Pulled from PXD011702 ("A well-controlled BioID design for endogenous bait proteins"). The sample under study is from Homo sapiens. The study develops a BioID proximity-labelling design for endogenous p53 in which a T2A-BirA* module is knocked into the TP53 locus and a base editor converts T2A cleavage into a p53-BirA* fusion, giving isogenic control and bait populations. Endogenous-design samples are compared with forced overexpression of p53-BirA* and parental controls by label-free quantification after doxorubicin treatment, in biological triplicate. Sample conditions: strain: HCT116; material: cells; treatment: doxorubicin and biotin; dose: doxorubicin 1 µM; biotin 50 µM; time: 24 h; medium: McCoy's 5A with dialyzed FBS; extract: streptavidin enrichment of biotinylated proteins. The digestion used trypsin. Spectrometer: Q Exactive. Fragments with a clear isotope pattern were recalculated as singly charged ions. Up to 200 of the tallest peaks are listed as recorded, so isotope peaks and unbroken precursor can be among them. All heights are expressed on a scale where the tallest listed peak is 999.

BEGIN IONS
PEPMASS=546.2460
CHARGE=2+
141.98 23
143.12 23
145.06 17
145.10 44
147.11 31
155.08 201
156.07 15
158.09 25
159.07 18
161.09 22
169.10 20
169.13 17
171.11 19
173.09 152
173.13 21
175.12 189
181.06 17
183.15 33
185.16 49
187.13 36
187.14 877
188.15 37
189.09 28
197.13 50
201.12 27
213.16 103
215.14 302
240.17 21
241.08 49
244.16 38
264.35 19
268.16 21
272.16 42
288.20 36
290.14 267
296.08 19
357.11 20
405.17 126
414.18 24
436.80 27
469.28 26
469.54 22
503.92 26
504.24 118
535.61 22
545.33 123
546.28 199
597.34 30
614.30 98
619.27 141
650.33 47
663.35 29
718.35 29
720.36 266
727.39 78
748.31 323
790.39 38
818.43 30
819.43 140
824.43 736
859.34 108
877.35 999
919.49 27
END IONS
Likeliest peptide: TLEEDVDDR, probability 0.99
Molecular formula: C43H70N12O21; Precursor mass error: -0.4 ppm; Explained intensity: 53%; Bond coverage: 7 of 8; From protein: Nucleolar GTP-binding protein 2 (GNL2, Q13823); Position in protein: 642-650; Taxon: Homo sapiens; Neutral mass: 1090.477 Da
Interpreted peaks:
y(1)-NH3: 158.09
y(1): 175.12
a(2): 187.14
a(2) M+1: 188.15
b(2)-H2O: 197.13
b(2): 215.14
y(2): 290.14
y(3): 405.17
y(4): 504.24
y(5): 619.27
y(6): 748.31
y(7)-H2O: 859.34
y(7): 877.35